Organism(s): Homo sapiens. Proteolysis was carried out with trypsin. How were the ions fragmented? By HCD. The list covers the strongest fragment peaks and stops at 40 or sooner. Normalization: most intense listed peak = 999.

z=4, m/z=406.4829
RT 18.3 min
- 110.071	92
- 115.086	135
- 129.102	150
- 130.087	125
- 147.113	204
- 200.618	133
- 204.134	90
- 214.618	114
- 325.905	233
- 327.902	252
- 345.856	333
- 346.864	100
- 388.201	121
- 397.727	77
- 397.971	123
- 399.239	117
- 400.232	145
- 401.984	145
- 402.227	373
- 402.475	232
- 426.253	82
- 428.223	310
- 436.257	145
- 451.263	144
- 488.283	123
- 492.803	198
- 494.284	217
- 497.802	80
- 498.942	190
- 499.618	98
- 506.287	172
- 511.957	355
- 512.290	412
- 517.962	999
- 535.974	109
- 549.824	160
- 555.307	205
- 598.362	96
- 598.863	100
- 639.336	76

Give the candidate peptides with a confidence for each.
AAREPNIDRSRLPK (confidence 99%)

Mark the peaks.
147.11 (y1), 436.26 (y7++), 492.80 (y8++), 549.82 (y9++), 399.24 (y10+++), 494.28 (y12+++), 517.96 (y13+++), 428.22 (b4), 214.62 (b4++), 129.10 (y1-H2O), 130.09 (y1-NH3), 115.09 (a2), 400.23 (a4), 401.98 (precursor-H2O++++), 402.23 (precursor-NH3++++), 402.48 (precursor-NH3++++ isotope)

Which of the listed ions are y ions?
y1, y7, y8, y9, y10, y12 and y13.